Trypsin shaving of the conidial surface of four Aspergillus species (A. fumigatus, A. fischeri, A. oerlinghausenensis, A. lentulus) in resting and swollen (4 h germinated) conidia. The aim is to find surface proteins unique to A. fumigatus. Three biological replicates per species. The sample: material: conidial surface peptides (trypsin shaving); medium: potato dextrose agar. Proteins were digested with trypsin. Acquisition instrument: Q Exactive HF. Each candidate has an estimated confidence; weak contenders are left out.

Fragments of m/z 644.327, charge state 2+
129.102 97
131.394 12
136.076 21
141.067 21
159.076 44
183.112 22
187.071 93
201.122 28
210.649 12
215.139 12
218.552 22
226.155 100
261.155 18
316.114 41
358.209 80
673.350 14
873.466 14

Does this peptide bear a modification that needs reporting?
No, there is none to report.

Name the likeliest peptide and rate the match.
GEEVTVSDLPKN - near certain

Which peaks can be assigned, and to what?
261.155 -> y2 | 358.209 -> y3 | 673.350 -> y6 | 873.466 -> y8 | 187.071 -> b2 | 316.114 -> b3 | 159.076 -> a2 | 183.112 -> internal VT-H2O | 201.122 -> internal VT | 226.155 -> internal PK

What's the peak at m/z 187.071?
At m/z 187.071 the ion is b2, which denotes the first 2 residues (GE), charge 1+.